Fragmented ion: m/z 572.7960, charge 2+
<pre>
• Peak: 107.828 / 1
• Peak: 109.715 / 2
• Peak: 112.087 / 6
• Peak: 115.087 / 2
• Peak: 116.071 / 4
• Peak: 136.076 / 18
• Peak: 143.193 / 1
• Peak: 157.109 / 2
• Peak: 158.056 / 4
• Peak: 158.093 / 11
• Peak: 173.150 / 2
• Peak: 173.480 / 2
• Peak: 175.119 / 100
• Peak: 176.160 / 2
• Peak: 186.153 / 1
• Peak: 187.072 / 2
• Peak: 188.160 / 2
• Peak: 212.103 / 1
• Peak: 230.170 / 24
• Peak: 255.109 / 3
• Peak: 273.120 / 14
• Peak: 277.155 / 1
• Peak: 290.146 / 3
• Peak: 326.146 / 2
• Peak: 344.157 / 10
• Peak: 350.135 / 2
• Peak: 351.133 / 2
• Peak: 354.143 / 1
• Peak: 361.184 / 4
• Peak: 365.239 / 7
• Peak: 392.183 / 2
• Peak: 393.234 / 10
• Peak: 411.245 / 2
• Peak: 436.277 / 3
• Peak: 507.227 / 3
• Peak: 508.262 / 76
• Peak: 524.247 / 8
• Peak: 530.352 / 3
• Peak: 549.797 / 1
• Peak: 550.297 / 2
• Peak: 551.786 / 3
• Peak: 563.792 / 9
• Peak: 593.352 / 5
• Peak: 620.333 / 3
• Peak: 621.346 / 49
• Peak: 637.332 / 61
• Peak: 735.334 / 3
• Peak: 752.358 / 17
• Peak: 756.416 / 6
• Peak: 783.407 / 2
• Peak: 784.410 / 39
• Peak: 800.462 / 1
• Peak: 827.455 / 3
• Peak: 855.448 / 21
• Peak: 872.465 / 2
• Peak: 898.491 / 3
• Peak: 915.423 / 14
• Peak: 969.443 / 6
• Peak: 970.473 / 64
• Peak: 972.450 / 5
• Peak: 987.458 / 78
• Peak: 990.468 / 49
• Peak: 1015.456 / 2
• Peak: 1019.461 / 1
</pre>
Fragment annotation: 175.119 (y1); 290.146 (y2); 361.184 (y3); 524.247 (y4); 637.332 (y5); 752.358 (y6); 393.234 (b1); 508.262 (b2); 621.346 (b3); 784.410 (b4); 855.448 (b5); 970.473 (b6); 157.109 (y1-H2O); 158.093 (y1-NH3); 273.120 (y2-NH3); 344.157 (y3-NH3); 735.334 (y6-NH3); 365.239 (a1); 593.352 (a3); 756.416 (a4); 827.455 (a5); 563.792 (precursor-H2O(2+)); 187.072 (int. AD); 277.155 (int. IY); 350.135 (int. YAD); 392.183 (int. DIY); 112.087 (imm. R-NH3); 136.076 (imm. Y); 230.170 (cleaved tag)
Best candidate: [TMT6plex]-YDIYADR [99%]
Chemical formula: C49[13C]4H78N11[15N]O16
Theoretical neutral mass: 1143.5763 Da
Precursor error: +1.0 ppm
Protein match: C-type lectin domain-containing protein (CHLRE_03g155750v5, A0A2K3DW02)
Location: 492-498
Stretches of unproven order: none

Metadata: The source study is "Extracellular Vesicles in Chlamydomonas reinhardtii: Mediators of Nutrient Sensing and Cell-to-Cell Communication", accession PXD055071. Sample: Chlamydomonas reinhardtii. Conditions of this sample: material: extracellular vesicles from culture medium. The proteins underwent trypsin digestion. Instrument used: Orbitrap Fusion. Fragmentation used: HCD.